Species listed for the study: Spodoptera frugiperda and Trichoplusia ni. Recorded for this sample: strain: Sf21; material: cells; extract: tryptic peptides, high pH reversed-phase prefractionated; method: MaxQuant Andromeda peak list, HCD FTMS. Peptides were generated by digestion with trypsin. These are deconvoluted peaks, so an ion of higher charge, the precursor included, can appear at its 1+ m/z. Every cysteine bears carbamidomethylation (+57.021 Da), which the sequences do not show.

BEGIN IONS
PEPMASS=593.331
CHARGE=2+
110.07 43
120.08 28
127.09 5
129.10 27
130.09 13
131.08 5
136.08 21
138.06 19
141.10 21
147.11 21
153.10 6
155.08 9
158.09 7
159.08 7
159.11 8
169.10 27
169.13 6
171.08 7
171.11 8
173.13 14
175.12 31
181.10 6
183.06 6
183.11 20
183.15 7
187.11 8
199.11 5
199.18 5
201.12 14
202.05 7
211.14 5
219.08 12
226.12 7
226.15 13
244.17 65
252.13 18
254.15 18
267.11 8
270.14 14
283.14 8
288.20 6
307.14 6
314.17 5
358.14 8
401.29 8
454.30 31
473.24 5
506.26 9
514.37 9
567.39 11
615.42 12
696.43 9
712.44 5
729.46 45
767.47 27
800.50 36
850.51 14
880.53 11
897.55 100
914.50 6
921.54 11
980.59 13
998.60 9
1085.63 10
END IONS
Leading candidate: LSAM[Oxidation]AELPLPK (0.99)
Molecular formula: C53H92N12O16S; Theoretical neutral mass: 1184.6475 Da; Explained intensity: 32%; Bonds covered: 8 of 10; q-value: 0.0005; Taxon: Spodoptera frugiperda; Precursor neutral mass: 1184.647 Da
Matched peaks:
y1 147.11
y2 244.17
y4 454.30
y5 567.39
y6 696.43
y7 767.47
y8 914.50
b2 201.12
y1-H2O 129.10
y1-NH3 130.09
y2-H2O 226.15
y8-CH4SO 850.51
y9-CH4SO 921.54
b2-H2O 183.11
b3-H2O 254.15
a2 173.13
int(AEL) 314.17